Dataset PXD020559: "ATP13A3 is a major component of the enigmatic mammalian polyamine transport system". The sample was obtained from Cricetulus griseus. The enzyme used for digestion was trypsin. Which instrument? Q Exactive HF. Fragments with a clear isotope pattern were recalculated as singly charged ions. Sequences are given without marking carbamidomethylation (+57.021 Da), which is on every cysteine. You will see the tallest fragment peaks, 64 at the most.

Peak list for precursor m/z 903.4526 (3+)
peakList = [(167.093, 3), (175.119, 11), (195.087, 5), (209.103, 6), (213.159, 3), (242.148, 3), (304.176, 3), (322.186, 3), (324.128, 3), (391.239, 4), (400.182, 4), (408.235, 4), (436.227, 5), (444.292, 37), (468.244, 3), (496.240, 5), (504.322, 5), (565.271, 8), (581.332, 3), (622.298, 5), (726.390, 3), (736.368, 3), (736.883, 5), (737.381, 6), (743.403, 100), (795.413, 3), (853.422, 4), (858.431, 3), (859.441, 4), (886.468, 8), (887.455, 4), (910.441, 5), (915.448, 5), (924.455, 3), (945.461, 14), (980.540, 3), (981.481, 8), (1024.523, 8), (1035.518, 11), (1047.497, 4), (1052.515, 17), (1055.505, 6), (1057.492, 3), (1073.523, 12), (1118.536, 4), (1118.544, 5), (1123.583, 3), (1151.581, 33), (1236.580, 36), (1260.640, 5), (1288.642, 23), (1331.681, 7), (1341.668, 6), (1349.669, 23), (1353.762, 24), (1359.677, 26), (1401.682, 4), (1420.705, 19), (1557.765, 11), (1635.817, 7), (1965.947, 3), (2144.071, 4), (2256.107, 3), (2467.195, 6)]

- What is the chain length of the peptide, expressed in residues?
  It contains 25 residues.

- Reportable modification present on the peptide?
  Negative.

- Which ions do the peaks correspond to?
  y_1 at 175.119, y_4 at 444.292, y_7 at 743.403, y_8 at 858.431, y_9 at 945.461, y_10 at 1073.523, y_11 at 1236.580, y_12 at 1349.669, y_13 at 1420.705, y_14 at 1557.765, y_20 at 2144.071, y_23 at 2467.195, b_2 at 242.148, b_4 at 436.227, b_5 at 565.271, b_6 at 622.298, b_9 at 981.481, b_10 at 1052.515, b_11 at 1151.581, b_12 at 1288.642, b_13 at 1359.677, b_14^2 at 736.883, b_15 at 1635.817, b_18 at 1965.947, y_10-H2O at 1055.505, y_19-NH3^2 at 1035.518, y_21-NH3 at 2256.107, b_13-H2O at 1341.668, a_4 at 408.235, a_10 at 1024.523, a_11 at 1123.583, a_12 at 1260.640, a_13 at 1331.681, internal-GH-CO at 167.093, internal-GH at 195.087, internal-HA at 209.103, internal-VI at 213.159, internal-HAI at 322.186, internal-GHE at 324.128, b_14^2 iso1 at 737.381

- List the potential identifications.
  LQGHEGPVYAVHAIYQSDPSDGVIR
Probability: 99%

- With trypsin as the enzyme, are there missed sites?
  Zero.